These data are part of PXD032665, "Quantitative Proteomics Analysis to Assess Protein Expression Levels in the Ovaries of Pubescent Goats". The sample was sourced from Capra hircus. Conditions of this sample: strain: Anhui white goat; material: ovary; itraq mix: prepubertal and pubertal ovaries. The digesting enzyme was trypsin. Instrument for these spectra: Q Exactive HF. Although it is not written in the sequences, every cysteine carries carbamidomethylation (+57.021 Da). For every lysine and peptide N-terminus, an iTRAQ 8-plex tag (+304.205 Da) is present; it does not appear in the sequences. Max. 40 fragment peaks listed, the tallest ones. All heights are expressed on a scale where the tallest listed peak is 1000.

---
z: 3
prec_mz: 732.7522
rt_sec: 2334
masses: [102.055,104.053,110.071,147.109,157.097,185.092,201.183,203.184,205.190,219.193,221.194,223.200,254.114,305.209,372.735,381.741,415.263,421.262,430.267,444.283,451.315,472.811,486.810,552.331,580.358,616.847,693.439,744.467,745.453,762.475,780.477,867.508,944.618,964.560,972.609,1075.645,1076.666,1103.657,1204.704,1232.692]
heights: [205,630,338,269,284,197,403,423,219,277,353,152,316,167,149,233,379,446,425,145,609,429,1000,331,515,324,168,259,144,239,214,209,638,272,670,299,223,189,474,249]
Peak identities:
ion	m/z
y1 +K	451.315
y2 +E	580.358
y3 +I	693.439
y4 +S	780.477
y5 +S	867.508
y6 +P	964.560
b4	762.475
b4^2	381.741
b5^2 +P	430.267
b6 +L	972.609
b6^2	486.810
b7 +M	1103.657
b7^2	552.331
b8 +E	1232.692
b8^2	616.847
b4-H2O	744.467
b4-NH3	745.453
b4-H2O^2	372.735
b5-H2O^2	421.262
a6	944.618
a8	1204.704
internal SP-CO	157.097
internal SP	185.092
Imm-E	102.055
Imm-M	104.053
tag ion	305.209
Leading candidate: RITSPLMEPSSIEK (confidence 0.99)
Modified residues: only the fixed ones | Formula: C82[13C]14H166N24[15N]2O29S | Monoisotopic mass: 2195.2445 Da | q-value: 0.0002 | Order taken from the database: R1-S4